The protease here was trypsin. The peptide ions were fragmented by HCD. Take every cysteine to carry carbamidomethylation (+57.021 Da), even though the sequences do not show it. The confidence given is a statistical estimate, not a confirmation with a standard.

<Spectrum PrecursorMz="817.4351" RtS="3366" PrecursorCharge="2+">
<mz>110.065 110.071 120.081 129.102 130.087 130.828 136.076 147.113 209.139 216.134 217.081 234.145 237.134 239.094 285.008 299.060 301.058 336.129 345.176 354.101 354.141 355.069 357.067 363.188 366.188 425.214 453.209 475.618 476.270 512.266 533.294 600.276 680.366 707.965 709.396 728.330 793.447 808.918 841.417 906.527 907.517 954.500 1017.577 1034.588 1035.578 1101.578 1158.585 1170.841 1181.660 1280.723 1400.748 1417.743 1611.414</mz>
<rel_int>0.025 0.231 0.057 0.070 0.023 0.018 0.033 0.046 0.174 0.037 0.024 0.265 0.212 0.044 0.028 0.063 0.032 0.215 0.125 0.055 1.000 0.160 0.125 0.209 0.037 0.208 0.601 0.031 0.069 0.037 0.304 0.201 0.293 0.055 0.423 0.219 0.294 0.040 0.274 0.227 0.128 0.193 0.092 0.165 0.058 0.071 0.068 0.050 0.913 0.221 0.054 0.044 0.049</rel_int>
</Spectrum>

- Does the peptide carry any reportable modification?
  The answer is no.

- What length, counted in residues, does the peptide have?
  14 residues long.

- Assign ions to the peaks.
  - y1 +K, 147.11
- y2 +S, 234.15
- y3 +E, 363.19
- y4 +I, 476.27
- y5 +G, 533.29
- y6 +F, 680.37
- y7 +L, 793.45
- y8 +I, 906.53
- y9 +Q, 1034.59
- y10 +F, 1181.66
- y11 +V, 1280.72
- y12²⁺ +H, 709.40
- b2 +SE, 217.08
- b3 +H, 354.14
- b4 +V, 453.21
- b5 +F, 600.28
- b6 +Q, 728.33
- b7 +I, 841.42
- b8 +L, 954.50
- b9 +F, 1101.58
- b10 +G, 1158.59
- y1-H2O, 129.10
- y1-NH3, 130.09
- y2-H2O, 216.13
- y3-H2O, 345.18
- y9-NH3, 1017.58
- b3-H2O, 336.13
- a4, 425.21
- precursor-NH3²⁺, 808.92
- internal HV-CO, 209.14
- internal HV, 237.13
- immonium H, 110.07
- immonium F, 120.08

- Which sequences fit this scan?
  SEHVFQILFGIESK
ID confidence: near certain

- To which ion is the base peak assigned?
  m/z 354.141 is due to b3, that is, the first 3 residues (SEH), charge 1+.